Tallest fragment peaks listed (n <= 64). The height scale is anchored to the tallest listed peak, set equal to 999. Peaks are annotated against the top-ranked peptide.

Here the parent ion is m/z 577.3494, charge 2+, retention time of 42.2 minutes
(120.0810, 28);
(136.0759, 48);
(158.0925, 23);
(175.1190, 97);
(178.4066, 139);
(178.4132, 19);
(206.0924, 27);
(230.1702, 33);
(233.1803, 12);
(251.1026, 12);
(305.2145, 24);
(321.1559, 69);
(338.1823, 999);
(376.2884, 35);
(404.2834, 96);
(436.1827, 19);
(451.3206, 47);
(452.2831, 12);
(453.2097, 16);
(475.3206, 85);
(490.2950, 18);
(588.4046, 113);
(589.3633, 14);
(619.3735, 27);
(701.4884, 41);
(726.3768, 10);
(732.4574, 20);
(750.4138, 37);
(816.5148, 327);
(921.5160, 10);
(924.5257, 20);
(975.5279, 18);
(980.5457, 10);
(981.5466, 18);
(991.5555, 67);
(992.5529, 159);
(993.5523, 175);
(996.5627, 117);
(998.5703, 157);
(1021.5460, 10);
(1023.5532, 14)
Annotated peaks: 175.1190: y1+, 338.1823: y2+, 453.2097: y3+, 750.4138: y6+, 404.2834: b1+, 475.3206: b2+, 588.4046: b3+, 701.4884: b4+, 816.5148: b5+, 158.0925: y1-NH3+, 321.1559: y2-NH3+, 436.1827: y3-NH3+, 376.2884: a1+, 136.0759: imm(Y), 305.2145: whole tag
Sequence: (+304.21)-VALLDYR (confidence 0.99)
Elemental formula: C47[13C]7H89N11[15N]2O14; Calculated monoisotopic mass: 1152.6827 Da; Explained intensity: 63%; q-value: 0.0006; Measured neutral mass: 1152.684 Da; Order taken from the database: none

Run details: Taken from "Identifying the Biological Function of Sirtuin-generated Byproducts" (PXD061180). The sample was prepared from Homo sapiens. Conditions of this sample: strain: HCT116; material: cell lysate; extract: soluble fraction after 48-58 °C heat gradient; multiplexed treatments: water control, O-acetyl-ADP-ribose, ADP-ribose, nicotinamide, NAD, AMP (1 mM each). The protein sample was treated with trypsin for digestion. The measurements used Orbitrap Fusion Lumos as the mass spectrometer and HCD for fragmentation.